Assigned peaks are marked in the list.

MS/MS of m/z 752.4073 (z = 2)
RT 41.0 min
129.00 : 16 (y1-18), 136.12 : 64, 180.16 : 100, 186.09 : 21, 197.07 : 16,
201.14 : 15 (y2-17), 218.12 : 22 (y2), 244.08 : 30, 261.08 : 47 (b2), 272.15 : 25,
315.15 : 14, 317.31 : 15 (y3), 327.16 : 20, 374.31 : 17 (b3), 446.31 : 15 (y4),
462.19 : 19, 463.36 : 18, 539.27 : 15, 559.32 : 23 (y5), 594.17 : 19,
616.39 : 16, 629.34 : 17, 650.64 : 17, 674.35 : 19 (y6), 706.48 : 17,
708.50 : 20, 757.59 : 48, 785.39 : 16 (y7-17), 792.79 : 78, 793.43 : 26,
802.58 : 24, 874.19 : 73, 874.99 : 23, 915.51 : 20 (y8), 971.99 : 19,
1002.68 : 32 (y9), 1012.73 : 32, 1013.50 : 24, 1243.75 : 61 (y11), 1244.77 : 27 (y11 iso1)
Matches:
1. IM(ox)LQSIQDLEVAK, probability 0.99
Theoretical neutral mass: 1502.8014 Da
Error: -0.9 ppm
Share of listed intensity explained: 30%
Backbone bonds with an ion: 9 of 12
Protein's organism: Ruminiclostridium cellulolyticum
Stretches of unproven order: I1-M2, I6-Q7, A12-K13

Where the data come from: The enzyme used for digestion was trypsin. Acquisition: HCD on LTQ Orbitrap Elite. The fragment scans are low resolution (about ±0.5 m/z).